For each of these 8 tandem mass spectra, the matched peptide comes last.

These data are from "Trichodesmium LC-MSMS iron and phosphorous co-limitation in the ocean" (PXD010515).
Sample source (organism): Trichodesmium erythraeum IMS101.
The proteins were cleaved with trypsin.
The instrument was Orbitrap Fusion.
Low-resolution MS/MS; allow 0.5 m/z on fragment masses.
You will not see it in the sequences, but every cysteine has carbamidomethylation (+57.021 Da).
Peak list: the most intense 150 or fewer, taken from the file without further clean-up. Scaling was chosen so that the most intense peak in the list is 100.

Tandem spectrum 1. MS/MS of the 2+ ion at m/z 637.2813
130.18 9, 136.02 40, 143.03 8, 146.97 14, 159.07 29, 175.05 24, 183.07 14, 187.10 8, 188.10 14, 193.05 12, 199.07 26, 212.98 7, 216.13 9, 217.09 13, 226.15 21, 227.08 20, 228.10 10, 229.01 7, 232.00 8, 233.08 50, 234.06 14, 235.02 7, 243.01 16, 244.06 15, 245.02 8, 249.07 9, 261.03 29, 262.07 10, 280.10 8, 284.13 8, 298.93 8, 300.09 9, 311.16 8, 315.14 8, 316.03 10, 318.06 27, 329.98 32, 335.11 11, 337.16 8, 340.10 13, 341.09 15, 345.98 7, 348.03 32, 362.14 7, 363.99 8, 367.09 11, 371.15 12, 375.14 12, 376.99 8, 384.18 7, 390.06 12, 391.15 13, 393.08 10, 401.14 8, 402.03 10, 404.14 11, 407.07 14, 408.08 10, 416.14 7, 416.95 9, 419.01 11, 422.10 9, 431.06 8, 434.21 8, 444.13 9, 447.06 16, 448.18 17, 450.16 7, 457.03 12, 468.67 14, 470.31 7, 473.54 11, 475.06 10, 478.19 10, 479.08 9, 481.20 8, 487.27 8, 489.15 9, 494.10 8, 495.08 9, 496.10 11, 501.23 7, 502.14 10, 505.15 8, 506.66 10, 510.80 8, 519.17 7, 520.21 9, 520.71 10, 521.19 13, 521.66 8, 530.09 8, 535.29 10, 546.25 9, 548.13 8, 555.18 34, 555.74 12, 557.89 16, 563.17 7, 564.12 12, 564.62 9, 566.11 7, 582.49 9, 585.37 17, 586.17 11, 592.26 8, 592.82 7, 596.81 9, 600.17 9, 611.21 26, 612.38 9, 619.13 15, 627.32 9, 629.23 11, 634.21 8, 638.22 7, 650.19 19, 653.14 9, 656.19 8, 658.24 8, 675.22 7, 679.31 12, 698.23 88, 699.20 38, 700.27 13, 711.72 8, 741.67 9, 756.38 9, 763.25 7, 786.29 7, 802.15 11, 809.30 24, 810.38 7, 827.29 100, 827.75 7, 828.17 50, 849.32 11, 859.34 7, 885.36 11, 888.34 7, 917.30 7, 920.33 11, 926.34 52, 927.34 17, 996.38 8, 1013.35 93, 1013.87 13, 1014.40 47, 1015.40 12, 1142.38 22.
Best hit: MESVESYICR
Reliability: 99%
PTMs: only the fixed ones | Taxon: Trichodesmium erythraeum
Fragment assignments:
175.05: y1
335.11: y2
448.18: y3
611.21: y4
698.23: y5
827.29: y6
926.34: y7
1013.35: y8
1142.38: y9
261.03: b2
348.03: b3
447.06: b4
318.06: y2-NH3
809.30: y6-H2O
996.38: y8-NH3
243.01: b2-H2O
329.98: b3-H2O
233.08: a2
548.13: a5
136.02: Y immonium
612.38: y4 isotope
699.20: y5 isotope
810.38: y6-H2O isotope
927.34: y7 isotope

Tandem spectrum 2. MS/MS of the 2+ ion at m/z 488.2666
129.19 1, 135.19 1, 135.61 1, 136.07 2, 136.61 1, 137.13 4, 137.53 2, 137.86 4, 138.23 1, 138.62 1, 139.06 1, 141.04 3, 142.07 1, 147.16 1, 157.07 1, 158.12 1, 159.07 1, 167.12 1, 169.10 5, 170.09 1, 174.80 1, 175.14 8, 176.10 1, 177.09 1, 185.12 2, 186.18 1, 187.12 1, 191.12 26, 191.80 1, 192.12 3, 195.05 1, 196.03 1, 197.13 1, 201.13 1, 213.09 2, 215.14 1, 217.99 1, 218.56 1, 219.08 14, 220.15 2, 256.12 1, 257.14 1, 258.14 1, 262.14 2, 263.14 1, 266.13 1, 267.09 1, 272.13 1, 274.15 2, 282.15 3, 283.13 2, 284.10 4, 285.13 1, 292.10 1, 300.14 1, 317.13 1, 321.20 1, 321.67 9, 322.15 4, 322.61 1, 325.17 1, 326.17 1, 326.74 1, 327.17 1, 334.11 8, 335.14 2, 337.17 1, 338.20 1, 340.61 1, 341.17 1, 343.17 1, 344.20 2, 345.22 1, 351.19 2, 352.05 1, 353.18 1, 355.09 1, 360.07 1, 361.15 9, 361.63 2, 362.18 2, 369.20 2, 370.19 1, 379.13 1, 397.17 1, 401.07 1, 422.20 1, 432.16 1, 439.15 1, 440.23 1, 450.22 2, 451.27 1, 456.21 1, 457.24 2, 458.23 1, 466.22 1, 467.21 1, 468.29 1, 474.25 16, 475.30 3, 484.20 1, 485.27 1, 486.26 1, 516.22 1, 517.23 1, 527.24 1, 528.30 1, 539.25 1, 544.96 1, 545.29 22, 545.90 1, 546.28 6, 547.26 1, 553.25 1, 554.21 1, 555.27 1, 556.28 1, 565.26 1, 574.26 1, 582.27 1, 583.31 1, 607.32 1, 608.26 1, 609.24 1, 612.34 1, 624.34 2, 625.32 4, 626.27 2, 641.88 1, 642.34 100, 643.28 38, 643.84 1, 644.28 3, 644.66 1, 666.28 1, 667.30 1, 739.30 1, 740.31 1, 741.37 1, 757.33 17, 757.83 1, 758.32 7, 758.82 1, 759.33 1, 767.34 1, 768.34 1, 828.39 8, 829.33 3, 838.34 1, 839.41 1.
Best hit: FADPALSVR
Reliability: 99%
PTMs: none | Taxon: Trichodesmium erythraeum
Fragment assignments:
175.14: y1
274.15: y2
361.15: y3
474.25: y4
545.29: y5
642.34: y6
321.67: y6++
757.33: y7
828.39: y8
219.08: b2
334.11: b3
344.20: y3-NH3
624.34: y6-H2O
625.32: y6-NH3
191.12: a2
475.30: y4 isotope
626.27: y6-NH3 isotope
643.28: y6 isotope
829.33: y8 isotope

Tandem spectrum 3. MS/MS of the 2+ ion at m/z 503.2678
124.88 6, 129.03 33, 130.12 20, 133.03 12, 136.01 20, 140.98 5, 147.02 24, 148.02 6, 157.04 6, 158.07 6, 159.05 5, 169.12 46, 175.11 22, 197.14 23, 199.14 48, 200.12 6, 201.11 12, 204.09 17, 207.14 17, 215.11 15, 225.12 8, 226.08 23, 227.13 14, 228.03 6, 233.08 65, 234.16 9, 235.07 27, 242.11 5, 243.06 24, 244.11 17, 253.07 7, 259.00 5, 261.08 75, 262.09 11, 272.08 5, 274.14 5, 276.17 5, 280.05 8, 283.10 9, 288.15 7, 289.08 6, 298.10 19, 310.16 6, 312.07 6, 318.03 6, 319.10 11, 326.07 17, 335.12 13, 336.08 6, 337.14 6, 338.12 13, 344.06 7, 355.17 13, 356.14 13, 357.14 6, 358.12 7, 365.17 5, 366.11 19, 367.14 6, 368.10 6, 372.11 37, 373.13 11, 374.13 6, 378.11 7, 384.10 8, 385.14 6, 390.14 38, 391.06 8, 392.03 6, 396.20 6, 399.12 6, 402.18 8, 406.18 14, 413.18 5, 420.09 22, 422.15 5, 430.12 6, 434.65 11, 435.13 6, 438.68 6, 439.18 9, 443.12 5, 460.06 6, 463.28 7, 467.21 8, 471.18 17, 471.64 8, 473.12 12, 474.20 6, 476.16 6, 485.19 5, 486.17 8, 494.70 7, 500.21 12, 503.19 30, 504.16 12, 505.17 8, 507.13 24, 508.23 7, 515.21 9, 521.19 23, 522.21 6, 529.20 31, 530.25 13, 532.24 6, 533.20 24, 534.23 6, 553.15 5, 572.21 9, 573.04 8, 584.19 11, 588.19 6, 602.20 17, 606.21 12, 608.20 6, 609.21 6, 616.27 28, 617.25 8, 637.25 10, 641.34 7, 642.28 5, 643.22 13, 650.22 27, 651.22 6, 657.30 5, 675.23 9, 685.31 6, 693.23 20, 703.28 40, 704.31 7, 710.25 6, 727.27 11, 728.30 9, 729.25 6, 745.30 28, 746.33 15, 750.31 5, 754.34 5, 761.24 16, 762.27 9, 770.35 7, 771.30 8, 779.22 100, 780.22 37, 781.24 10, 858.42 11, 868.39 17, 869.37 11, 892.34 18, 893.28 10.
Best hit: M(ox)LELIENK
Reliability: 99%
PTMs: oxidation on M1 | Taxon: Trichodesmium erythraeum
Fragment assignments:
147.02: y1
858.42: y7
129.03: y1-H2O
372.11: b3-H2O
727.27: b6-H2O
233.08: a2
243.06: b2-H2O or y2-H2O
261.08: y2 or b2
390.14: y3 or b3
616.27: y5 or b5
745.30: y6 or b6

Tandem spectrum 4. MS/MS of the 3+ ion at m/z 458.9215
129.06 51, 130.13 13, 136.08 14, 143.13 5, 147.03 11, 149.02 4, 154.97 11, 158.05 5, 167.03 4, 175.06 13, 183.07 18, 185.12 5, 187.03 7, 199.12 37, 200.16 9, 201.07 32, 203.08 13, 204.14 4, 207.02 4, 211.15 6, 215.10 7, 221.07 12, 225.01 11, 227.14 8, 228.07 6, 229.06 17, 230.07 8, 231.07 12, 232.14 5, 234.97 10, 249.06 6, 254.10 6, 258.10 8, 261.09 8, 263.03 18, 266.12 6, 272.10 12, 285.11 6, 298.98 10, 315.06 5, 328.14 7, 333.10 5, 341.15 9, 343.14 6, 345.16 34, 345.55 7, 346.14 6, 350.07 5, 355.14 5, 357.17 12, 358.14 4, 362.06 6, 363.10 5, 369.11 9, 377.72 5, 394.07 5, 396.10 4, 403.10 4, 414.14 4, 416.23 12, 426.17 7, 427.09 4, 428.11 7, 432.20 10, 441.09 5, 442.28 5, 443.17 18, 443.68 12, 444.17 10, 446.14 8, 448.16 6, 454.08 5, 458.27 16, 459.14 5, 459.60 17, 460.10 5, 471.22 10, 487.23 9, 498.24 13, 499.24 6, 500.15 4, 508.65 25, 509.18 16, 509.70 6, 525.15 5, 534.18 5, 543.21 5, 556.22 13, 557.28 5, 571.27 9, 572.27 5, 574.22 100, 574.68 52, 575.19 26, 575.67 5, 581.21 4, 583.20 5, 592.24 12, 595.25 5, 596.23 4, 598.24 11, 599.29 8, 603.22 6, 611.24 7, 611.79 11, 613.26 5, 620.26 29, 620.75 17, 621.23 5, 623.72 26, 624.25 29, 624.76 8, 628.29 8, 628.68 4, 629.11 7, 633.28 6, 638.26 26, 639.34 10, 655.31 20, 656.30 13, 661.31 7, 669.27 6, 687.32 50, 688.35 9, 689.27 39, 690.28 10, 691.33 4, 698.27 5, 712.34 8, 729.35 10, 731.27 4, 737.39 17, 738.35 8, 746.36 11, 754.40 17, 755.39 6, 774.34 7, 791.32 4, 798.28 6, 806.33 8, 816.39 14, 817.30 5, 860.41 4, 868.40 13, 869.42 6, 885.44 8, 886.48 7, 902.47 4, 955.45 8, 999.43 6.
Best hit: KVMMMVGGLRPR
Reliability: 99%
PTMs: none | Taxon: Trichodesmium erythraeum
Fragment assignments:
175.06: y1
272.10: y2
598.24: y5
655.31: y6
754.40: y7
885.44: y8
443.17: y8++
574.22: y10++
341.15: b3-H2O
755.39: y7 isotope

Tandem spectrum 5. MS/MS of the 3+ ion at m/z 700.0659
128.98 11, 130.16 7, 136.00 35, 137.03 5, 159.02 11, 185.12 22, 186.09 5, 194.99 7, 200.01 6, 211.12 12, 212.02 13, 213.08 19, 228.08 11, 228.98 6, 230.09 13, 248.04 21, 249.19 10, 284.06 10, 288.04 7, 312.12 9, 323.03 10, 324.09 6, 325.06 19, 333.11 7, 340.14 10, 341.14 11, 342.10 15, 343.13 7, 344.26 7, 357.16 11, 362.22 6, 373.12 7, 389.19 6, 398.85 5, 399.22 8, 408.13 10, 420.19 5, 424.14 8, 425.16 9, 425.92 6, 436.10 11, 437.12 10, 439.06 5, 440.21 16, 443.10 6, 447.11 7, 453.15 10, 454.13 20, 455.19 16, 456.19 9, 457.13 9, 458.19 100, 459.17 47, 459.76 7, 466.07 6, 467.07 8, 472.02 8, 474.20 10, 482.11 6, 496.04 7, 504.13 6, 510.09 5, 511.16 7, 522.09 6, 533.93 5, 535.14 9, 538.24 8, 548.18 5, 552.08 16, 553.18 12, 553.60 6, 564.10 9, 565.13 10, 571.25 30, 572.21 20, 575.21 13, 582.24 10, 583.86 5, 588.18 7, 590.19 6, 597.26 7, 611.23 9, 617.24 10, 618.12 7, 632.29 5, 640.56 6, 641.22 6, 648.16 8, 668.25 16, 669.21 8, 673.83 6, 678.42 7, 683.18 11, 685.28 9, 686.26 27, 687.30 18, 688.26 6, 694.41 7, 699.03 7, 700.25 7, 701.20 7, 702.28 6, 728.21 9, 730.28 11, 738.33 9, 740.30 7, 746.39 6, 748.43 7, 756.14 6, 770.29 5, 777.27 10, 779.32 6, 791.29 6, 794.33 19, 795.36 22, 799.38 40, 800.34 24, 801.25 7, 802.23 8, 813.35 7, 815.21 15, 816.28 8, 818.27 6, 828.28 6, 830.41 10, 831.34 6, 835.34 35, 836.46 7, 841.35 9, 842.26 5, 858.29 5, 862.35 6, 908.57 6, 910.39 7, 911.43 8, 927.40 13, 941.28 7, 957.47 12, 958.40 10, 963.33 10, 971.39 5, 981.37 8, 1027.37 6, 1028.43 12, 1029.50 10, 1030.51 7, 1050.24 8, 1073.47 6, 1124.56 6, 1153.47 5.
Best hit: LVQPNLEYLTQIDIPLTK
Reliability: 99%
PTMs: none | Taxon: Trichodesmium erythraeum
Fragment assignments:
248.04: y2
458.19: y4
571.25: y5
686.26: y6
799.38: y7
927.40: y8
1028.43: y9
213.08: b2
341.14: b3
794.33: b7
957.47: b8
128.98: y1-H2O
440.21: y4-H2O
668.25: y6-H2O
910.39: y8-NH3
420.19: b4-H2O
535.14: b5-NH3
777.27: b7-NH3
230.09: y2-H2O or y4++
136.00: Y immonium
669.21: y6-H2O isotope
800.34: y7 isotope

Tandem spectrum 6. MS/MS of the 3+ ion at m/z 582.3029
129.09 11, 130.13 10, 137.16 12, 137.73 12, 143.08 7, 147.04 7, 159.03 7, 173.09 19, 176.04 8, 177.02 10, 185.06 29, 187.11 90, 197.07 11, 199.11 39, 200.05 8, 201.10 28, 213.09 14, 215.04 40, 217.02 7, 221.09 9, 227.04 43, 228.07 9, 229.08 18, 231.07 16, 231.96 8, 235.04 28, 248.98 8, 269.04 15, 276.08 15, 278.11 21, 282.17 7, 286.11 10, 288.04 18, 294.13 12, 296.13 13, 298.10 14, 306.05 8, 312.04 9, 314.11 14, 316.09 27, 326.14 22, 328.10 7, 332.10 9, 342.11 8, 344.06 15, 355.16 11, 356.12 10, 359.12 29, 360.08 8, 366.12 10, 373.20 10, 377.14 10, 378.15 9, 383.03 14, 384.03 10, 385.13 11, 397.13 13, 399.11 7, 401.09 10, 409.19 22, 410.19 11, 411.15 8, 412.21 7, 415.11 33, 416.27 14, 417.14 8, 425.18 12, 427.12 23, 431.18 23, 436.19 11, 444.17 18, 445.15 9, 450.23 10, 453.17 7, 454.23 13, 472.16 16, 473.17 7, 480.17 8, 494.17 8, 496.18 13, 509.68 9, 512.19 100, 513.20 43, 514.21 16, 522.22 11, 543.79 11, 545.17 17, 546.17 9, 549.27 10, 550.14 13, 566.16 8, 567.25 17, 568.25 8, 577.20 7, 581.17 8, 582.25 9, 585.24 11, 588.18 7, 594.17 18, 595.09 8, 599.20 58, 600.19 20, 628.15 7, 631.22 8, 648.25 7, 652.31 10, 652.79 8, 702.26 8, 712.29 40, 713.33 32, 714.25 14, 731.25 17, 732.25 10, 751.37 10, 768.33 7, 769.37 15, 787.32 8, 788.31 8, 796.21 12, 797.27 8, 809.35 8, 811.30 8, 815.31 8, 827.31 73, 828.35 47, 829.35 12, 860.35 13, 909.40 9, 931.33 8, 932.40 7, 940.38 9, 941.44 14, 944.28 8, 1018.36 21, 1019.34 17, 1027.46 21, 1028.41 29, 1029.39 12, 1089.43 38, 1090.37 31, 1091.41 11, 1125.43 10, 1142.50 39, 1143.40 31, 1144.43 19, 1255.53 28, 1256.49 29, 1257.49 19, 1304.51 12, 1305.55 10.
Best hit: AGFTILDSLDLSPHMK
Reliability: 99%
PTMs: none | Taxon: Trichodesmium erythraeum
Fragment assignments:
147.04: y1
278.11: y2
415.11: y3
512.19: y4
599.20: y5
712.29: y6
827.31: y7
940.38: y8
1027.46: y9
1142.50: y10
1255.53: y11
628.15: y11++
276.08: b3
377.14: b4
397.13: y3-H2O
494.17: y4-H2O
359.12: b4-H2O
472.16: b5-H2O
585.24: b6-H2O
787.32: b8-H2O
809.35: y7-H2O or y14++
360.08: b4-H2O isotope
473.17: b5-H2O isotope
513.20: y4 isotope
600.19: y5 isotope
828.35: y7 isotope
1143.40: y10 isotope

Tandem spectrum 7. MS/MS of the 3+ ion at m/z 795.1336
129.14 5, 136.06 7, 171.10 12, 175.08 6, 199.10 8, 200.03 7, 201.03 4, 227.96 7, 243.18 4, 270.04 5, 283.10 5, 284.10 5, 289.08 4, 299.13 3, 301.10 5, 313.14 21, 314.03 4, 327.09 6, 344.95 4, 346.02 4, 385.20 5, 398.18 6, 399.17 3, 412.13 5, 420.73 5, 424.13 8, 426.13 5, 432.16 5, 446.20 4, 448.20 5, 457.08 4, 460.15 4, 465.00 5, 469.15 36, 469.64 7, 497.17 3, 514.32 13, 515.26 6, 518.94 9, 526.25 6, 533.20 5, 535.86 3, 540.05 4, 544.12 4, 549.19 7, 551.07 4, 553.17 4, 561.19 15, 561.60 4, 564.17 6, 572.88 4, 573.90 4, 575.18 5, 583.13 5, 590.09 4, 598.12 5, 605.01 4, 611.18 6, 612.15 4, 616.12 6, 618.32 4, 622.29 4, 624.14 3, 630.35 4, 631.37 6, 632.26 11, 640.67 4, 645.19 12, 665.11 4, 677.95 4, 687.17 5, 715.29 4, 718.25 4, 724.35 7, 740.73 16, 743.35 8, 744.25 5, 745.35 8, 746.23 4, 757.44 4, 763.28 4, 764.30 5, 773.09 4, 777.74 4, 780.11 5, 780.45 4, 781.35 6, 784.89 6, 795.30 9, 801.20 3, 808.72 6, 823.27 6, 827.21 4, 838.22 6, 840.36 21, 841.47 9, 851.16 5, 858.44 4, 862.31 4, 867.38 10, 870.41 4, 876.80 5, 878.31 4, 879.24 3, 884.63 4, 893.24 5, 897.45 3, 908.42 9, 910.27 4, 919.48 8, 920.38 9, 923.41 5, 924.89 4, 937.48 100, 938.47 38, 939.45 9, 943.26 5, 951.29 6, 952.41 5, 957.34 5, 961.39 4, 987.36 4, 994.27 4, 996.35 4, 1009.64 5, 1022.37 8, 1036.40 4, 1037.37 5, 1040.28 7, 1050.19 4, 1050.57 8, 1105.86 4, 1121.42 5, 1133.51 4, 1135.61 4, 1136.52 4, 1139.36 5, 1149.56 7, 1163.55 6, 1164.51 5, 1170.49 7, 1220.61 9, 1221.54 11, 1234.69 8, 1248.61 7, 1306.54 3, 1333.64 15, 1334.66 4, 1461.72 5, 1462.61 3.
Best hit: VVNIYPVHNIALIPPNDLLLR
Reliability: 99%
PTMs: none | Taxon: Trichodesmium erythraeum
Fragment assignments:
175.08: y1
514.32: y4
743.35: y6
840.36: y7
937.48: y8
469.15: y8++
1050.57: y9
1234.69: y11
199.10: b2
313.14: b3
426.13: b4
518.94: b9++
1149.56: b10
1220.61: b11
1333.64: b12
919.48: y8-H2O
920.38: y8-NH3
171.10: a2
136.06: Y immonium
515.26: y4 isotope
841.47: y7 isotope
938.47: y8 isotope
1334.66: b12 isotope

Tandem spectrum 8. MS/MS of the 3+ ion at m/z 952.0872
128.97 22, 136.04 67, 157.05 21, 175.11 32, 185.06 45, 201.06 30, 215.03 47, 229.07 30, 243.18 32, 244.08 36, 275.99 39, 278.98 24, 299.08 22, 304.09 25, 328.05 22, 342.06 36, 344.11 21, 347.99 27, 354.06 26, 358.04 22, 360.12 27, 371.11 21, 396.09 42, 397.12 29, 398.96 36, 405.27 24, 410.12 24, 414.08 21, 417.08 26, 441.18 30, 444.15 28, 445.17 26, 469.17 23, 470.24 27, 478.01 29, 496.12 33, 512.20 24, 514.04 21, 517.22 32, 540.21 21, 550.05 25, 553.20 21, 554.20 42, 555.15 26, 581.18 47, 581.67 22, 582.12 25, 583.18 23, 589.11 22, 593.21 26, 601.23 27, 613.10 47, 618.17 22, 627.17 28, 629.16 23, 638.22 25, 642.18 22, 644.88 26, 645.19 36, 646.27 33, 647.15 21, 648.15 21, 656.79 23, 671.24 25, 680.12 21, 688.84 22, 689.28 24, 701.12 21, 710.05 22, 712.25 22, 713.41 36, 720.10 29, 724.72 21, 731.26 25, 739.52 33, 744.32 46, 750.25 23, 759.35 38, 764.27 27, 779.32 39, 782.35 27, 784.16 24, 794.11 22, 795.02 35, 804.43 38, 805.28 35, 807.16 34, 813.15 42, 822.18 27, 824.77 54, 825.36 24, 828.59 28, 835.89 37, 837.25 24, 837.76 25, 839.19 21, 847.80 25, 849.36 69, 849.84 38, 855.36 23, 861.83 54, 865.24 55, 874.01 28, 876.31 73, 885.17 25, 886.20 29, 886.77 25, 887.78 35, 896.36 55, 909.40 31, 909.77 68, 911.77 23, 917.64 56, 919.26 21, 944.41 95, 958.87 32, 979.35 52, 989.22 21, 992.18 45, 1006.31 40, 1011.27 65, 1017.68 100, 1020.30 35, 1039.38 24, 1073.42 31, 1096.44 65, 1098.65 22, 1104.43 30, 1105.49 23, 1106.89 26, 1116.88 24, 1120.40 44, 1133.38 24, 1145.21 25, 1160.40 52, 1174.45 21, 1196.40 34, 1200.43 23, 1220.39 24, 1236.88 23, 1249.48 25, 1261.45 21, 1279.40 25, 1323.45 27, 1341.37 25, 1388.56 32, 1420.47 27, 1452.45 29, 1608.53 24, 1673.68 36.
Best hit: YDCDSDTLLVGVEQVGNIACHM(ox)GER
Reliability: 90%
PTMs: oxidation on M22 | Taxon: Trichodesmium erythraeum
Fragment assignments:
175.11: y1
304.09: y2
645.19: y5
876.31: y7
989.22: y8
1160.40: y10
837.25: y15++
886.77: y16++
629.16: y17+++
278.98: b2
554.20: b4
847.80: b15++
157.05: y1-H2O
344.11: y3-NH3
839.19: b7-H2O or b15-H2O++
136.04: Y immonium